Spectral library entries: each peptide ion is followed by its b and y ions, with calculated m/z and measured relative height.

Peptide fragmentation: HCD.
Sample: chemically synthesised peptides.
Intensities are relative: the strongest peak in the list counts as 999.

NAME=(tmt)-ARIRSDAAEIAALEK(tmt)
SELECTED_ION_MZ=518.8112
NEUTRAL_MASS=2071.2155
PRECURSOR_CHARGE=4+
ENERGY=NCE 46
No.                 Peak m/z            relative abundance  ion
1                   301.207             10                  b1
2                   310.189             120                 b6^3+
3                   333.868             30                  b7^3+
4                   357.547             50                  b8^3+
5                   363.750             30                  b4^2+
6                   376.276             509                 y1
7                   400.561             200                 b9^3+
8                   407.266             30                  b5^2+
9                   438.256             30                  b10^3+
10                  464.780             320                 b6^2+
11                  500.298             90                  b7^2+
12                  505.318             629                 y2
13                  535.817             180                 b8^2+
14                  600.338             999                 b9^2+
15                  618.402             180                 y3
16                  656.880             180                 b10^2+
17                  689.440             90                  y4
18                  692.399             150                 b11^2+
19                  727.917             20                  b12^2+
20                  760.477             20                  y5

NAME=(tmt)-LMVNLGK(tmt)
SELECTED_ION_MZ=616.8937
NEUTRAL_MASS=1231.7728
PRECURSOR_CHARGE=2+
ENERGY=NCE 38
No.                 Peak m/z            relative abundance  ion
1                   343.254             999                 b1
2                   376.276             300                 y1
3                   433.297             669                 y2
4                   474.295             909                 b2
5                   546.381             330                 y3
6                   573.363             410                 b3
7                   660.424             579                 y4
8                   687.406             460                 b4
9                   759.493             340                 y5
10                  800.490             170                 b5
11                  857.512             80                  b6
12                  890.533             400                 y6

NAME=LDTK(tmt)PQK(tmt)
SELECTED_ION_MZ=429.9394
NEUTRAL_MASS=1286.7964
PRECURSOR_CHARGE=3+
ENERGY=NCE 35
No.                 Peak m/z            relative abundance  ion
1                   229.118             270                 b2
2                   301.197             350                 y3^2+
3                   330.166             30                  b3
4                   376.276             629                 y1
5                   479.826             110                 y4^2+
6                   504.334             390                 y2
7                   530.350             160                 y5^2+
8                   587.863             110                 y6^2+
9                   601.387             999                 y3
10                  687.424             70                  b4